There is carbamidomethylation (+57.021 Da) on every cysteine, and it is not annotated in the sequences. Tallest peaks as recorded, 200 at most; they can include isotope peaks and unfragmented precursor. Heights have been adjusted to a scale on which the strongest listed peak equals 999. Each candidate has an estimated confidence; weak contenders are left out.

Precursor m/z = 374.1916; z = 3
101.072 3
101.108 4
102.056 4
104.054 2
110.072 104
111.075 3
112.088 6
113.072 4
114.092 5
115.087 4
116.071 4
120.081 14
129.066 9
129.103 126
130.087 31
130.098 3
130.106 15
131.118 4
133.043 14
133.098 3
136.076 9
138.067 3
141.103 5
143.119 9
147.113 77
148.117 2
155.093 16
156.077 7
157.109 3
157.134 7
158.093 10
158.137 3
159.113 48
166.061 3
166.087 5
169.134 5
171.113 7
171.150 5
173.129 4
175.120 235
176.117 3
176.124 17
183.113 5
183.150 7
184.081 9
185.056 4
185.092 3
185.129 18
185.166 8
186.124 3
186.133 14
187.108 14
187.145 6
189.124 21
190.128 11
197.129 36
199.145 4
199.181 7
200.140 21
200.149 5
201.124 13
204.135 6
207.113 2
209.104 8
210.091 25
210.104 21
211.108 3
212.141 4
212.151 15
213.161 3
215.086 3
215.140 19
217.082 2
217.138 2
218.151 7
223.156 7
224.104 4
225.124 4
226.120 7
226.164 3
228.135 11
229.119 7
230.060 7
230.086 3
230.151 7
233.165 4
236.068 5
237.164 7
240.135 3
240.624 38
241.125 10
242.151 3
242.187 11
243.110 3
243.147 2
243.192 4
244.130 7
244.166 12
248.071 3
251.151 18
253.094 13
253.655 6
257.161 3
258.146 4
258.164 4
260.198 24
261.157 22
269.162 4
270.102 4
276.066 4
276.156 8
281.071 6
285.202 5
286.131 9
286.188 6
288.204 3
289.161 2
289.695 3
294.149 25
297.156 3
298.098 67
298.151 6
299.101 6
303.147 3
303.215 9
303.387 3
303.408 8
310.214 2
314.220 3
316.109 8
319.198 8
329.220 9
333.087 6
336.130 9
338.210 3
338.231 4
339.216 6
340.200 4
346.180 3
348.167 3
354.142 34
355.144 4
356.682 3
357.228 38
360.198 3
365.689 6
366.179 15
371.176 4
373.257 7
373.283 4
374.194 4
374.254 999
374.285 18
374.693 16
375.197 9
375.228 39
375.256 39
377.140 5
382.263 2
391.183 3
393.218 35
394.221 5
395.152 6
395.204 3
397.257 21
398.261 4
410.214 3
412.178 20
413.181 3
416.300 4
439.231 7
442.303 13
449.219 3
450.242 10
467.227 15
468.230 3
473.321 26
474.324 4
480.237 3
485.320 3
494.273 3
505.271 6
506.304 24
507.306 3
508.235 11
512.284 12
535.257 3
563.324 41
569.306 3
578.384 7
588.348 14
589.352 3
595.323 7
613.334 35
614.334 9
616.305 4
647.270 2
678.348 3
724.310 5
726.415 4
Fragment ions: 147.113 -> y1 +K; 260.198 -> y2 +L; 397.257 -> y3 +H; 512.284 -> y4 +D; 613.334 -> y5 +T; 726.415 -> y6 +I; 298.098 -> b2 +HC; 395.152 -> b3 +P; 508.235 -> b4 +I; 724.310 -> b6 +TD; 129.103 -> y1-H2O; 130.087 -> y1-NH3; 242.187 -> y2-H2O; 494.273 -> y4-H2O; 595.323 -> y5-H2O; 377.140 -> b3-H2O; 270.102 -> a2; 480.237 -> a4; 374.194 -> prec 3+; 336.130 -> int. TDH-H2O; 354.142 -> int. TDH; 366.179 -> int. DHL; 371.176 -> int. CPI; 467.227 -> int. ITDH; 101.108 -> K immonium; 110.072 -> H immonium; 133.043 -> C(cam) immonium; 111.075 -> H immonium 13C; 130.106 -> y1-H2O 13C; 148.117 -> y1 13C; 243.192 -> y2-H2O 13C; 299.101 -> b2 13C; 355.144 -> int. TDH 13C; 398.261 -> y3 13C; 468.230 -> int. ITDH 13C; 614.334 -> y5 13C
Top hit: HCPITDHLK
P(correct): 0.99
Alternative assignments: none
Mods: only the fixed ones | Formula: C48H77N15O14S | Explained intensity: 21% | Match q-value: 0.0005 | Protein's organism: Drosophila melanogaster | Precursor neutral mass: 1119.553 Da

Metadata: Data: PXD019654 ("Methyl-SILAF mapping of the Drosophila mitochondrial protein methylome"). organism=Drosophila melanogaster. Digest: trypsin. Fragmented using HCD.